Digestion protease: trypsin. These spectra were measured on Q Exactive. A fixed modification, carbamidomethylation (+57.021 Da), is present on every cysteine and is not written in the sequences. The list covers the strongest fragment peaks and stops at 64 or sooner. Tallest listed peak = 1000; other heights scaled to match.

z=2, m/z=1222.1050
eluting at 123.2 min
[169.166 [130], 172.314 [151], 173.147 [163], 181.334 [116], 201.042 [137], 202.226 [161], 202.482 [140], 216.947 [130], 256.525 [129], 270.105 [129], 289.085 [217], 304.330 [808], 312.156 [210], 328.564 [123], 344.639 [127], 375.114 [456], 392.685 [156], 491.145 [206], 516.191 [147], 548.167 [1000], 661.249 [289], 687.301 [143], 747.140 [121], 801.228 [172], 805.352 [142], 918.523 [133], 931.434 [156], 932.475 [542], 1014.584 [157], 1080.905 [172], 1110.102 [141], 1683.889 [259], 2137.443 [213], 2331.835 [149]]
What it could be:
* (+42.01)-MDSDGIVPDVIDVLPTDIMEVK | highly likely, 90%
PTMs: acetylation on the N-terminus; Intensity explained: 44%; Cleavages seen: 6 of 21
Ions assigned:
- b2, 289.085
- int(VPD), 312.156
- int(DSDG), 375.114
- b4, 491.145
- b5, 548.167
- b6, 661.249
- int(PTDIME), 687.301
- y8, 932.475
- y15, 1683.889